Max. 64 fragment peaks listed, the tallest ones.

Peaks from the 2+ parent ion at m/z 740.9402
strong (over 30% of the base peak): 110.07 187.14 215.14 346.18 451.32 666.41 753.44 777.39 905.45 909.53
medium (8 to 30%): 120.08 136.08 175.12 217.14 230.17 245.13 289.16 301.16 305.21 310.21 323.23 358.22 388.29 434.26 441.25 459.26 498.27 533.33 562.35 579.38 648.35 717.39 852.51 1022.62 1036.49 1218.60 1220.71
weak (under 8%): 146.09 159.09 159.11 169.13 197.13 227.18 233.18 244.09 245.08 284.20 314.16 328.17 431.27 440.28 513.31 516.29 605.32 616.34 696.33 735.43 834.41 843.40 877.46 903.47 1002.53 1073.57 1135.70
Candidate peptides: {"TIMLLGVSSQK(+304.21)": "confident, 99%"}
Modified residues: a TMTpro tag on K11
Molecular formula: C59[13C]7H118N14[15N]2O19S
Bond coverage: 9 of 10
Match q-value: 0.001
Protein's organism: Rattus norvegicus
Order taken from the database: T1-I2
Peak annotations: 187.14 = a2, 197.13 = b2-H2O, 215.14 = b2, 217.14 = internal IM-CO, 227.18 = internal LL, 245.13 = internal IM, 284.20 = internal LLG, 305.21 = whole tag, 328.17 = b3-H2O, 346.18 = b3, 358.22 = internal IML, 431.27 = a4, 441.25 = b4-H2O, 451.32 = y1, 459.26 = b4, 562.35 = y2-NH3, 579.38 = y2, 666.41 = y3, 735.43 = y4-H2O, 753.44 = y4, 852.51 = y5, 909.53 = y6, 1022.62 = y7, 1135.70 = y8

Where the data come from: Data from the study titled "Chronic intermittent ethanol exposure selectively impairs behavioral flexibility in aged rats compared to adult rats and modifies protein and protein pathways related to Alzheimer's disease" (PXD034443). Organism of origin: Rattus norvegicus. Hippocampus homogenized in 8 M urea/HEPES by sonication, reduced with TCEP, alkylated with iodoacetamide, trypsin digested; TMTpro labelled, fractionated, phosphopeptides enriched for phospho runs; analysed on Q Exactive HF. Sample conditions: material: hippocampus; time: young adult (8 weeks old at start); tmt mix: ethanol gavage and water gavage rats; fraction: 13. Cleavage enzyme: trypsin. Instrument used: Q Exactive HF.